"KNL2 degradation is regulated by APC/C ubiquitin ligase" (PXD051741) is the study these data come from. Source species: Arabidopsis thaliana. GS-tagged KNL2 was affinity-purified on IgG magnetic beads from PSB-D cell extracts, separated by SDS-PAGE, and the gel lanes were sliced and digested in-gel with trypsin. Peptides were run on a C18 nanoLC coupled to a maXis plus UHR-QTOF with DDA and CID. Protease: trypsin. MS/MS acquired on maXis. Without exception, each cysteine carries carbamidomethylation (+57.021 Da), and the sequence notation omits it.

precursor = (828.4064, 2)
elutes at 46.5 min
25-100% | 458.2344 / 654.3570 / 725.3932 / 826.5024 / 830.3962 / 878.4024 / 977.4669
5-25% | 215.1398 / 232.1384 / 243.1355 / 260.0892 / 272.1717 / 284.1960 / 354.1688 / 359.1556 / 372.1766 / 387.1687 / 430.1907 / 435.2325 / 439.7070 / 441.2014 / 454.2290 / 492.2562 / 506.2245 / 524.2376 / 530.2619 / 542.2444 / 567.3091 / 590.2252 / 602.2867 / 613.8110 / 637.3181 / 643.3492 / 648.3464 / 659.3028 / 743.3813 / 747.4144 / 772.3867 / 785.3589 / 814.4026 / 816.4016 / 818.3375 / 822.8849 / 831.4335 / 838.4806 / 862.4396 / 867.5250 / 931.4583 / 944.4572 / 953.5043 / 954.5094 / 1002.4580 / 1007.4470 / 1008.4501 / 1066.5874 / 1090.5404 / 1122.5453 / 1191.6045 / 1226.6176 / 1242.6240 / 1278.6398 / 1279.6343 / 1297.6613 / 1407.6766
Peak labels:
  654.3570 y6
  725.3932 y7
  458.2344 y4
  1226.6176 y11
  359.1556 b4
  1066.5874 y10
  838.4806 y8
  1279.6343 y12-H2O
  430.1907 b5
  953.5043 y9
  1002.4580 b10
  1297.6613 y12
  590.2252 b6
  818.3375 b8
  637.3181 y6-NH3
  613.8110 y11++
  260.0892 b3
  232.1384 y2
  441.2014 y4-NH3
Sequences that fit:
* SGDVACLDIAPVPEGR [99%]
Modifications: only the fixed ones | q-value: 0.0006 | Observed mass: 1654.798 Da | Order taken from the database: S1-D3, P11-V12, P13-E14, G15-R16